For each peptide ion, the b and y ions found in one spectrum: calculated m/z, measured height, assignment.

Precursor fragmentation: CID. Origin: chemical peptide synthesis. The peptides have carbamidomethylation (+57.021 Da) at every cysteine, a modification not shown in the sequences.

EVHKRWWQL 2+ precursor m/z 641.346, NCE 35
	m/z 229.118, intensità 4 (b2)
	m/z 260.160, intensità 18 (y2)
	m/z 366.177, intensità 49 (b3)
	m/z 446.240, intensità 9 (y3)
	m/z 494.272, intensità 100 (b4)
	m/z 527.291, intensità 297 (y7 2+)
	m/z 575.799, intensità 248 (b8 2+)
	m/z 576.825, intensità 153 (y8 2+)
	m/z 632.319, intensità 1000 (y4)
	m/z 650.373, intensità 18 (b5)
	m/z 788.420, intensità 104 (y5)
	m/z 836.453, intensità 25 (b6)
	m/z 916.515, intensità 82 (y6)
	m/z 1022.532, intensità 54 (b7)
	m/z 1053.574, intensità 21 (y7)

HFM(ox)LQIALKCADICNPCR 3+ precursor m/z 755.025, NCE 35
	m/z 273.131, intensità 4 (b4 2+)
	m/z 285.135, intensità 207 (b2)
	m/z 335.150, intensità 13 (y2)
	m/z 337.160, intensità 8 (b5 2+)
	m/z 393.702, intensità 41 (b6 2+)
	m/z 410.184, intensità 18 (y6 2+)
	m/z 429.221, intensità 43 (b7 2+)
	m/z 432.170, intensità 240 (b3)
	m/z 432.202, intensità 240 (y3)
	m/z 485.763, intensità 117 (b8 2+)
	m/z 503.216, intensità 128 (y8 2+)
	m/z 545.254, intensità 68 (b4)
	m/z 546.245, intensità 223 (y4)
	m/z 549.810, intensità 75 (b9 2+)
	m/z 583.231, intensità 151 (y9 2+)
	m/z 629.825, intensità 199 (b10 2+)
	m/z 647.279, intensità 248 (y10 2+)
	m/z 665.344, intensità 92 (b11 2+)
	m/z 673.313, intensità 254 (b5)
	m/z 706.276, intensità 680 (y5)
	m/z 722.857, intensità 1000 (b12 2+)
	m/z 739.339, intensità 118 (y12 2+)
	m/z 779.399, intensità 107 (b13 2+)
	m/z 786.397, intensità 180 (b6)
	m/z 795.881, intensità 84 (y13 2+)
	m/z 819.360, intensità 514 (y6)
	m/z 857.434, intensità 250 (b7)
	m/z 859.910, intensità 81 (y14 2+)
	m/z 916.436, intensità 403 (b15 2+)
	m/z 916.452, intensità 403 (y15 2+)
	m/z 934.387, intensità 309 (y7)
	m/z 964.963, intensità 24 (b16 2+)
	m/z 970.518, intensità 484 (b8)
	m/z 989.970, intensità 622 (y16 2+)
	m/z 1005.424, intensità 318 (y8)
	m/z 1098.613, intensità 100 (b9)
	m/z 1165.455, intensità 703 (y9)
	m/z 1258.644, intensità 9 (b10)
	m/z 1293.550, intensità 68 (y10)
	m/z 1329.681, intensità 5 (b11)
	m/z 1406.634, intensità 6 (y11)
	m/z 1444.708, intensità 8 (b12)
	m/z 1477.671, intensità 5 (y12)

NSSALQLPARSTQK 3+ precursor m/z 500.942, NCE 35
	m/z 147.113, intensità 3 (y1)
	m/z 202.082, intensità 111 (b2)
	m/z 232.129, intensità 1 (y4 2+)
	m/z 275.171, intensità 3 (y2)
	m/z 289.114, intensità 17 (b3)
	m/z 310.180, intensità 3 (y5 2+)
	m/z 360.151, intensità 21 (b4)
	m/z 376.219, intensità 3 (y3)
	m/z 394.225, intensità 47 (y7 2+)
	m/z 450.767, intensità 61 (y8 2+)
	m/z 463.251, intensità 55 (y4)
	m/z 473.235, intensità 34 (b5)
	m/z 514.796, intensità 189 (y9 2+)
	m/z 563.304, intensità 5 (b11 2+)
	m/z 571.338, intensità 193 (y10 2+)
	m/z 601.294, intensità 8 (b6)
	m/z 606.857, intensità 298 (y11 2+)
	m/z 613.828, intensità 11 (b12 2+)
	m/z 619.352, intensità 4 (y5)
	m/z 650.373, intensità 1000 (y12 2+)
	m/z 677.857, intensità 9 (b13 2+)
	m/z 690.389, intensità 14 (y6)
	m/z 693.889, intensità 112 (y13 2+)
	m/z 714.378, intensità 10 (b7)
	m/z 787.442, intensità 12 (y7)
	m/z 811.431, intensità 1 (b8)
	m/z 882.468, intensità 1 (b9)
	m/z 900.526, intensità 2 (y8)
	m/z 1028.585, intensità 1 (y9)

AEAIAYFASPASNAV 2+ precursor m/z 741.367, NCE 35
	m/z 272.124, intensità 26 (b3)
	m/z 303.166, intensità 8 (y3)
	m/z 385.208, intensità 55 (b4)
	m/z 390.198, intensità 15 (y4)
	m/z 456.245, intensità 71 (b5)
	m/z 461.235, intensità 8 (y5)
	m/z 558.288, intensità 292 (y6)
	m/z 619.309, intensità 868 (b6)
	m/z 645.320, intensità 392 (y7)
	m/z 716.357, intensità 209 (y8)
	m/z 766.377, intensità 185 (b7)
	m/z 837.414, intensità 385 (b8)
	m/z 863.426, intensità 1000 (y9)
	m/z 924.446, intensità 243 (b9)
	m/z 1021.499, intensità 6 (b10)
	m/z 1026.489, intensità 149 (y10)
	m/z 1092.536, intensità 35 (b11)
	m/z 1097.526, intensità 129 (y11)
	m/z 1179.568, intensità 28 (b12)
	m/z 1210.610, intensità 17 (y12)
	m/z 1281.647, intensità 1 (y13)
	m/z 1293.611, intensità 32 (b13)
	m/z 1364.648, intensità 19 (b14)